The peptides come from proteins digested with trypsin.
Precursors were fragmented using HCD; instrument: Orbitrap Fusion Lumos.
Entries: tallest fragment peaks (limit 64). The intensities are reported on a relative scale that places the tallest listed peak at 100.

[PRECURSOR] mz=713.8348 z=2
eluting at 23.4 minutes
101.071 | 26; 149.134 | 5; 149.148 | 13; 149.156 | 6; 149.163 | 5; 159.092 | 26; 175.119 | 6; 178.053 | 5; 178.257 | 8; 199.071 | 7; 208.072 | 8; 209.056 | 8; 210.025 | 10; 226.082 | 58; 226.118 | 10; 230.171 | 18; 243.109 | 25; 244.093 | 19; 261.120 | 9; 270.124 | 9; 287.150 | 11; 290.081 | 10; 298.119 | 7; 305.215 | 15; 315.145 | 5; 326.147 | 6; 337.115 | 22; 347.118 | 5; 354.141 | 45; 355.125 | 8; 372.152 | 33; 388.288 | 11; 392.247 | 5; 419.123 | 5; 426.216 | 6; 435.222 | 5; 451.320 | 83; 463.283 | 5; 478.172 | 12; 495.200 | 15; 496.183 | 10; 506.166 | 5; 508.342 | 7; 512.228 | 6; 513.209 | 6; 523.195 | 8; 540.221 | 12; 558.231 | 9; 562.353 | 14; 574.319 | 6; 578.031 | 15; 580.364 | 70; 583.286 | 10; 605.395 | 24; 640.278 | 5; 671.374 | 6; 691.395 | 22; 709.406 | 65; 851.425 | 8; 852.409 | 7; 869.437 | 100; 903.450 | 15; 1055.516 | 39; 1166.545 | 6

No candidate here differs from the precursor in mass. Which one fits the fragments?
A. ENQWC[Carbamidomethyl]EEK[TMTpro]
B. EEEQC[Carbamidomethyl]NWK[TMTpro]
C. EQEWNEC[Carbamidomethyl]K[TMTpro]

Choose A, ENQWC[Carbamidomethyl]EEK[TMTpro].

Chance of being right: 99%
What each peak is:
| m/z | ion |
|---|---|
| 101.071 | imm Q |
| 159.092 | imm W |
| 226.082 | b2-H2O+ |
| 243.109 | internal-NQ |
| 244.093 | b2+ |
| 287.150 | internal-QW-CO |
| 290.081 | internal-C[Carbamidomethyl]E |
| 305.215 | cleaved tag |
| 315.145 | internal-QW |
| 347.118 | internal-WC[Carbamidomethyl] |
| 354.141 | b3-H2O+ |
| 355.125 | b3-NH3+ |
| 372.152 | b3+ |
| 419.123 | internal-C[Carbamidomethyl]EE |
| 426.216 | y4-H2O++ |
| 435.222 | y4++ |
| 451.320 | y1+ |
| 540.221 | b4-H2O+ |
| 558.231 | b4+ |
| 562.353 | y2-H2O+ |
| 580.364 | y2+ |
| 583.286 | y6-H2O++ |
| 691.395 | y3-H2O+ |
| 709.406 | y3+ |
| 851.425 | y4-H2O+ |
| 852.409 | y4-NH3+ |
| 869.437 | y4+ |
| 1055.516 | y5+ |
| 1166.545 | y6-NH3+ |